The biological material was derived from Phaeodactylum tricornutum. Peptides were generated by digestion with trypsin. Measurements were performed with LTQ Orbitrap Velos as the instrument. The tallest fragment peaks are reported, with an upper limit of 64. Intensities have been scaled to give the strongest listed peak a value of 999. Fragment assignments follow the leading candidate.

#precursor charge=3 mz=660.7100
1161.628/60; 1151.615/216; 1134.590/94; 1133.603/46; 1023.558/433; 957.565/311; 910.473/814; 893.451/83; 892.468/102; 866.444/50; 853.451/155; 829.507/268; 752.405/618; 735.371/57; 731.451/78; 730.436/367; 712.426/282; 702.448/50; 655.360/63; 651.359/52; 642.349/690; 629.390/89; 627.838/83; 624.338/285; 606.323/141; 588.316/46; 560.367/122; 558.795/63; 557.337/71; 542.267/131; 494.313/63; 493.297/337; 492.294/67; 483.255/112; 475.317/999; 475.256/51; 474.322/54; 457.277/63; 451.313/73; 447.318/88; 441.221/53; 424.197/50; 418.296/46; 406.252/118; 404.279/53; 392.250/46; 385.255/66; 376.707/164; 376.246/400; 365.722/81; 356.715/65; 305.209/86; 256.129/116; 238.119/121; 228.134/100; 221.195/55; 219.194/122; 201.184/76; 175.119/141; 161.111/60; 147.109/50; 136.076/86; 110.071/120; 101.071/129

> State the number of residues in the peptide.
It has 16 residues.

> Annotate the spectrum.
175.119  y1 +R
441.221  y3 +HE
542.267  y4 +T
752.405  y6 +PL
376.707  y6++
853.451  y7 +T
910.473  y8 +G
1023.558  y9 +I
1151.615  y10 +Q
376.246  b1 +[iTRAQ8plex]-A
475.317  b2 +V
629.390  b4 +PG
730.436  b5 +T
829.507  b6 +V
957.565  b7 +Q
424.197  y3-NH3
735.371  y6-NH3
892.468  y8-H2O
893.451  y8-NH3
1133.603  y10-H2O
1134.590  y10-NH3
712.426  b5-H2O
447.318  a2
702.448  a5
228.134  internal VQ
238.119  internal PGT-H2O
256.129  internal PGT
483.255  internal PGTVQ
101.071  immonium Q
110.071  immonium H

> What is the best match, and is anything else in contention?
{"[iTRAQ8plex]-AVPGTVQIGTPLTHER": "99%"}

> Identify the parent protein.
Amine oxidase domain-containing protein (PTTT1_LOCUS54454, A0A8J9SYE4), residues 503 to 518.

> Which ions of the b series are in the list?
b1, b2, b4, b5, b6 and b7.

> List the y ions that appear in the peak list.
y1, y3, y4, y6, y7, y8, y9 and y10.

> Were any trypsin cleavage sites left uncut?
No site was missed.